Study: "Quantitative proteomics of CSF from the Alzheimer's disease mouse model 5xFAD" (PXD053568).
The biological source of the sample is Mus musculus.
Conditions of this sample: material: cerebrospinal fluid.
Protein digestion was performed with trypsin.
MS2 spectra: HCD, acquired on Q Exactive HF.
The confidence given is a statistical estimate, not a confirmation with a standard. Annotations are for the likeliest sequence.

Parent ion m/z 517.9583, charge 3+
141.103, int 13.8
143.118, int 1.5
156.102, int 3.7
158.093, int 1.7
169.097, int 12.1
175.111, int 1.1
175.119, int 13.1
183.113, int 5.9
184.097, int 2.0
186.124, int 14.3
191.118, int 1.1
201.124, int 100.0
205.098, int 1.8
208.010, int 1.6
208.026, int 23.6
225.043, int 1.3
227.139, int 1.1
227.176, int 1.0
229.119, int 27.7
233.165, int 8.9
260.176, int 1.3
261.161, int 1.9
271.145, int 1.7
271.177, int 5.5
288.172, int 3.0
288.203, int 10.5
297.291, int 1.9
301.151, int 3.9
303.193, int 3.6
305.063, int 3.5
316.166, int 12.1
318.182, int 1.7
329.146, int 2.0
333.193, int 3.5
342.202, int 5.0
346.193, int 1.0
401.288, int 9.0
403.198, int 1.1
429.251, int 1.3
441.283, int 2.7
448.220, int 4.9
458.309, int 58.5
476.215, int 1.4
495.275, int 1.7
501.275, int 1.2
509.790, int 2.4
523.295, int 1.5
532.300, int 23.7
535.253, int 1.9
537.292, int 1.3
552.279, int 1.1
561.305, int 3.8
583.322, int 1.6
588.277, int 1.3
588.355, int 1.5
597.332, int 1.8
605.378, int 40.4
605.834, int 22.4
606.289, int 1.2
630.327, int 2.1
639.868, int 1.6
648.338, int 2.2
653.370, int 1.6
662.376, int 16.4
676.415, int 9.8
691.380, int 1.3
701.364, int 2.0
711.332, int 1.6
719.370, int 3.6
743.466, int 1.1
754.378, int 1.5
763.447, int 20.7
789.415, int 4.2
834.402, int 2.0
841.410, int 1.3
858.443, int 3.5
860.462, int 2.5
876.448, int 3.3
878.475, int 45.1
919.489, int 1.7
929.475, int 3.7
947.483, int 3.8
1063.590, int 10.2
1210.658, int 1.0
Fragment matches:
175.119	y1 +R
288.203	y2 +L
401.288	y3 +L
458.309	y4 +G
605.378	y5 +F
303.193	y5^2
676.415	y6 +A
763.447	y7 +S
878.475	y8 +D
1063.590	y9 +K[Carbamidomethyl]
532.300	y9^2
1210.658	y10 +F
605.834	y10^2
662.376	y11^2 +L
229.119	b2 +DL
342.202	b3 +L
789.415	b6 +FK[Carbamidomethyl]D
876.448	b7 +S
947.483	b8 +A
158.093	y1-NH3
271.177	y2-NH3
441.283	y4-NH3
588.355	y5-NH3
860.462	y8-H2O
523.295	y9-H2O^2
653.370	y11-H2O^2
858.443	b7-H2O
929.475	b8-H2O
201.124	a2
919.489	a8
205.098	int. FG
227.176	int. LL
233.165	int. LF-CO
261.161	int. LF
301.151	int. K[Carbamidomethyl]D
318.182	int. FGL
333.193	int. FK[Carbamidomethyl]
448.220	int. FK[Carbamidomethyl]D
535.253	int. FK[Carbamidomethyl]DS
561.305	int. LFK[Carbamidomethyl]D
Likeliest peptide: DLLFK[Carbamidomethyl]DSAFGLLR, very likely
Formula: C72H114N18O20
Monoisotopic mass: 1550.8457 Da
Intensity explained: 77%
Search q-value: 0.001
Source protein: Serotransferrin (Tf, Q921I1)
Residues: 311-323
Taxon: Mus musculus
Precursor neutral mass: 1550.853 Da
Residues whose order the peaks leave open: D1-L2